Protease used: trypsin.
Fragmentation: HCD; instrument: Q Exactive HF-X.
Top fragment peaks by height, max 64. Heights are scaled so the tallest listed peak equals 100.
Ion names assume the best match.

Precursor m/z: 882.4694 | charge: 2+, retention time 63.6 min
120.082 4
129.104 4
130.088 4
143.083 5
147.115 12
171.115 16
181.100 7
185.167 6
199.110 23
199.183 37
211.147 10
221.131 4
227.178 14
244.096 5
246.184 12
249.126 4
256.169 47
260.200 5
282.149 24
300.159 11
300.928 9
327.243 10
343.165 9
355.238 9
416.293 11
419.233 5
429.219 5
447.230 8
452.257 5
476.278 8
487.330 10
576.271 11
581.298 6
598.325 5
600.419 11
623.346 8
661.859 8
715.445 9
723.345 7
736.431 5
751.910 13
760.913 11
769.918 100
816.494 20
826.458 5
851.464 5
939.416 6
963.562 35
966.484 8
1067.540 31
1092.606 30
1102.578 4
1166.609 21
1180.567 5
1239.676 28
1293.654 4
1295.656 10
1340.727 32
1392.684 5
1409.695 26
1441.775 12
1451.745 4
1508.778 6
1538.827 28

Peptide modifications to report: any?
No modification to report.

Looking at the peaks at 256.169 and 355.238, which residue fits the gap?
The interval measures 99.069 and matches valine (V), residue mass 99.068.

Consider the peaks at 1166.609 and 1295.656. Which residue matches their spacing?
That is a gap of 129.047, so it matches glutamate (E) (residue mass 129.043).

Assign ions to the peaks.
ion	m/z
y1	147.12
y2	260.20
y4	476.28
y5	623.35
y6	736.43
y7	851.46
y8	966.48
y9	1067.54
y10	1166.61
y11	1295.66
y12	1409.70
y13	1508.78
b2	143.08
b3	256.17
b4	355.24
b6	598.33
y1-H2O	129.10
y1-NH3	130.09
b5-NH3	452.26
b6-NH3	581.30
a4	327.24
int(VNE)	343.17
imm F	120.08

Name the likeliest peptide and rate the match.
1) AALVNEVTDDIFSEIK | firm, 99%
Probable second peptide in the scan: IIPTTFEFTDIAGIVK (2+, m/z 883.01): b2 227.18, y2 246.18, y4 416.29, y5 487.33, y6 600.42, y7 715.45, y8 816.49, y9 963.56, y10 1092.61, y11 1239.68, y12 1340.73, y13 1441.78, y14 1538.83